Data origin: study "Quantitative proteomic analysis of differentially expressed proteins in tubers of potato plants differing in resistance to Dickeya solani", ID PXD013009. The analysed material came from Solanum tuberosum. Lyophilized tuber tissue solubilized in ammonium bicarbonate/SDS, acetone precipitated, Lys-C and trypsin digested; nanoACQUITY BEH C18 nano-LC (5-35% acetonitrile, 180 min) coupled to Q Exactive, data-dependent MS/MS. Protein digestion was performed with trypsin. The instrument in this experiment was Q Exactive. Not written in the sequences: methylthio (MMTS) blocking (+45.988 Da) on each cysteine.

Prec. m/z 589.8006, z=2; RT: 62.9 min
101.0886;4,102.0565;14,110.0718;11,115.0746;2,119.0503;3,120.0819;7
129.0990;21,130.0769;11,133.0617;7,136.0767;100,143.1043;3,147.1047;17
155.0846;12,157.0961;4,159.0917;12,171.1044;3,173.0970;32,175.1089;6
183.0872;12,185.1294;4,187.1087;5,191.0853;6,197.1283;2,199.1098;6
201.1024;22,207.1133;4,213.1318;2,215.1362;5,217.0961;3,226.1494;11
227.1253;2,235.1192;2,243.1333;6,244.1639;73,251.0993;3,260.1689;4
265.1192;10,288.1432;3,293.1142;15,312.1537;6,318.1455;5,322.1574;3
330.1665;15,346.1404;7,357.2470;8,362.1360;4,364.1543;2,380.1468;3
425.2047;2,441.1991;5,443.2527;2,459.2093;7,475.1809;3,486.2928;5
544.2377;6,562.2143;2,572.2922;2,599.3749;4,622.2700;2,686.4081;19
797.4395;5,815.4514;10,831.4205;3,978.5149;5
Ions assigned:
244.1639  y2 +PK
357.2470  y3 +I
486.2928  y4 +E
599.3749  y5 +I
686.4081  y6 +S
815.4514  y7 +E
978.5149  y8 +Y
364.1543  b3 +EAY
797.4395  y7-18
346.1404  b3-18
475.1809  b4-18
562.2143  b5-18
102.0565  a1
243.1333  int(IE)
265.1192  int(YE-28)
293.1142  int(YE)
312.1537  int(ESI-18)
330.1665  int(ESI)
362.1360  int(YES-18)
380.1468  int(YES)
443.2527  int(SIEI)
459.2093  int(ESIE)
136.0767  Y immonium
Peptide matches:
1) EAYESIEIPK (confidence 0.99)
PTMs: none | Formula: C53H83N11O19 | Calculated monoisotopic mass: 1177.5867 Da | Mass error: -0.0 ppm | Cleavages seen: 7 of 9 | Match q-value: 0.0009 | Stretches of unproven order: E1-A2, P9-K10